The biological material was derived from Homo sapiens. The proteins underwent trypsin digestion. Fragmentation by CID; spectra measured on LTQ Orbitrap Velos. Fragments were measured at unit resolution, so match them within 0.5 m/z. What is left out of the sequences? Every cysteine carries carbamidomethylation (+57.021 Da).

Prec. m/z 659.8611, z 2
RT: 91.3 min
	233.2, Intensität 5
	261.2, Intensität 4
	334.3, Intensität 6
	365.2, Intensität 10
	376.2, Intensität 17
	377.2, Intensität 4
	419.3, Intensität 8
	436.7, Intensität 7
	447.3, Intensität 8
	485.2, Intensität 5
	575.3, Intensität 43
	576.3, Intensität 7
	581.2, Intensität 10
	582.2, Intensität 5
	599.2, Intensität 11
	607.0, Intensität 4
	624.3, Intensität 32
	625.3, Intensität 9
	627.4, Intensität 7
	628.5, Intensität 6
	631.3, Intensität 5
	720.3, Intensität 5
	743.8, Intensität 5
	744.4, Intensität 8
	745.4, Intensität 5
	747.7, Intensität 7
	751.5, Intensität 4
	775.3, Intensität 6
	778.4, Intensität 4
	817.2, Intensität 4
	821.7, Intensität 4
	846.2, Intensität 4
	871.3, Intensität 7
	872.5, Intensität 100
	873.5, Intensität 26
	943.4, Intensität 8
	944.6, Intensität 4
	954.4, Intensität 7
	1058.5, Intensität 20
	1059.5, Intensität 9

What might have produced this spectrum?
* LFDAPEAPLPSR(+6.02) | 0.99

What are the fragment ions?
y3 at 365.2; y5 at 575.3; y7 at 775.3; y8 at 872.5; y8^2+ at 436.7; y9 at 943.4; y10 at 1058.5; b2 at 261.2; b3 at 376.2; b4 at 447.3; b7 at 744.4; b9 at 954.4; a2 at 233.2; a4 at 419.3; b3 M+1 at 377.2; y5 M+1 at 576.3; b7 M+1 at 745.4; y8 M+1 at 873.5; y9 M+1 at 944.6; y10 M+1 at 1059.5

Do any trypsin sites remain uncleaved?
No missed sites.

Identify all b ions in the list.
b2, b3, b4, b7 and b9.

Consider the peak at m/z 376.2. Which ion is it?
Peak m/z 376.2 -> b3: the first 3 residues (LFD), charge 1+.